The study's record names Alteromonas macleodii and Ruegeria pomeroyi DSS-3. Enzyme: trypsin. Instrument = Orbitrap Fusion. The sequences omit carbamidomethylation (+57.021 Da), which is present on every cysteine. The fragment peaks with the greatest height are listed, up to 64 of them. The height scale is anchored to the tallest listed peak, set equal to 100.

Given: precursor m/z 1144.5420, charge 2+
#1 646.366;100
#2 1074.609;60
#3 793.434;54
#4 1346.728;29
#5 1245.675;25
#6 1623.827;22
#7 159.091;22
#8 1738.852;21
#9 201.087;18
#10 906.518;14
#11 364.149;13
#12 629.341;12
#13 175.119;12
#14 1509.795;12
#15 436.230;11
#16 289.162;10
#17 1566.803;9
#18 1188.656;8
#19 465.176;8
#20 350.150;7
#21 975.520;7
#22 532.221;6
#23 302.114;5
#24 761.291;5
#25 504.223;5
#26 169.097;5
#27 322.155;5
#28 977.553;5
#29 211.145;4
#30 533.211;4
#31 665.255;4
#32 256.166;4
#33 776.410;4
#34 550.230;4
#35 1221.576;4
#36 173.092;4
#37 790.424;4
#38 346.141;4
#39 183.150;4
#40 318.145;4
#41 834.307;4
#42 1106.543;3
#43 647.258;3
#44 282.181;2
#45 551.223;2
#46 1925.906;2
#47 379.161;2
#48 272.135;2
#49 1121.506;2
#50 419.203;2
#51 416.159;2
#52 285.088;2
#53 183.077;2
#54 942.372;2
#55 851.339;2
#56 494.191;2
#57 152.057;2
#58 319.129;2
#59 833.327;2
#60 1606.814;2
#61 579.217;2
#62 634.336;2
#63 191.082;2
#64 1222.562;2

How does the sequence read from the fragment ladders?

At charge 2+, a precursor m/z of 1144.5420 gives a neutral mass of 2287.069 Da.

The y-ion series, read from the C-terminus, with a start of 19.018 (water plus a proton):
y1 175.119: +156.101 = R
y2 289.162: +114.043 = N
y3 436.230: +147.068 = F
y5 646.366: +210.136 = a gap, perhaps L/I + P
y6 793.434: +147.068 = F
y7 906.518: +113.084 = L/I
y8 977.553: +71.035 = A
y9 1074.609: +97.056 = P
y10 1188.656: +114.047 = N
y11 1245.675: +57.019 = G
y12 1346.728: +101.053 = T
y13 1509.795: +163.067 = Y
y14 1566.803: +57.008 = G
y15 1623.827: +57.024 = G
y16 1738.852: +115.025 = D
From: last y ion; to: whole peptide (MH+); difference: 549.22 = a gap, left open

For the b series, read from the N-terminus and start from a proton (1.007):
b2 201.087: +200.080 = a gap, perhaps A + E
b3 364.149: +163.062 = Y
b4 550.230: +186.081 = W
b5 665.255: +115.025 = D

Partial sequence: <200.080>YWDGGYTGNPALF<210.136>FNR. L is written for L/I.

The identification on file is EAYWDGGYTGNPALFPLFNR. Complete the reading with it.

Gap 200.080 -> EA (200.080)
Gap 210.136 -> PL (210.137)
Peptide mass: 2287.070 Da (calculated).

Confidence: confident
Peak identities: imm(W) 159.091, int(PA) 169.097, a2 173.092, y1 175.119, b2-H2O 183.077, int(PL-CO) 183.150, b2 201.087, int(PL) 211.145, y2-NH3 272.135, int(PAL) 282.181, y2 289.162, int(WD) 302.114, int(YW-CO) 322.155, b3-H2O 346.141, int(YW) 350.150, b3 364.149, int(GGYT) 379.161, int(WDGG) 416.159, y3-NH3 419.203, y3 436.230, int(YWD) 465.176, b4-H2O 532.221, b4 550.230, y5-NH3 629.341, y5 646.366, b5 665.255, b7-H2O 761.291, y6-NH3 776.410, y6 793.434, y7 906.518, y8 977.553, y9 1074.609, y10 1188.656, y11 1245.675, y12 1346.728, y13 1509.795, y14 1566.803, y15 1623.827, y16 1738.852